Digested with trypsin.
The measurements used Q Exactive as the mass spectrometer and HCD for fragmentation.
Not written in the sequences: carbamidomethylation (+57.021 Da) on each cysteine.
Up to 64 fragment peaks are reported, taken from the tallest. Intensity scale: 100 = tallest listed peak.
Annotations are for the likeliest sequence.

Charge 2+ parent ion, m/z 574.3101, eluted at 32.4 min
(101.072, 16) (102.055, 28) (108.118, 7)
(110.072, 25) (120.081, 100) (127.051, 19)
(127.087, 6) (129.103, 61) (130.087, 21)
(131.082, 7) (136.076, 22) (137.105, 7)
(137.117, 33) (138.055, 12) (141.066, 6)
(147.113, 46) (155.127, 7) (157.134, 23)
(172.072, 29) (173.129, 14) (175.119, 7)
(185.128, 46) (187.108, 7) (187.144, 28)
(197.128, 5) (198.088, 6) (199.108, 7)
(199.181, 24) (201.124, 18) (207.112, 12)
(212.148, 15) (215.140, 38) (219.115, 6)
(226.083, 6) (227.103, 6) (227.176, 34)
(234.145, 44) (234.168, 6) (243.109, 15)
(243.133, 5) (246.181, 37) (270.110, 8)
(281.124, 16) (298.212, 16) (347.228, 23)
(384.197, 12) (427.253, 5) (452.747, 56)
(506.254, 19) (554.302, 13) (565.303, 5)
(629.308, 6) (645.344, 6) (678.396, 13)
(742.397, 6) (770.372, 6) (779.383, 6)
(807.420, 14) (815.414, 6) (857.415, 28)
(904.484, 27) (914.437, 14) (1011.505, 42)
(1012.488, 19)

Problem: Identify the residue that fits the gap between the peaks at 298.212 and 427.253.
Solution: With a residue mass of 129.043, glutamate (E) matches the gap of 129.041.

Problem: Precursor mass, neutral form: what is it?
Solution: 1146.606 Da; that is (m/z − 1.00728) times 2.

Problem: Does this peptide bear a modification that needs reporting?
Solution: Yes, list a heavy SILAC label on K1 and a heavy SILAC label on R10.

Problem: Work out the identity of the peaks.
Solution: E immonium = 102.055, y1+ = 185.128, b2+ = 234.168, y2+ = 298.212, y3+ = 427.253, y9++ = 506.254, parent-H2O++ = 565.303, y5+ = 629.308, y6+ = 742.397, y7+ = 857.415, y8+ = 914.437, y9+ = 1011.505

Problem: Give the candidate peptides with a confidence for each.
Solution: {"K(+8.01)PGDLSDELR(+10.01)": "confident"}

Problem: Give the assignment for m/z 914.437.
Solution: m/z: 914.437 | Ion: y8+ | Description: the last 8 residues (GDLSDELR), charge 1+

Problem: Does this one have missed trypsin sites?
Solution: There are none.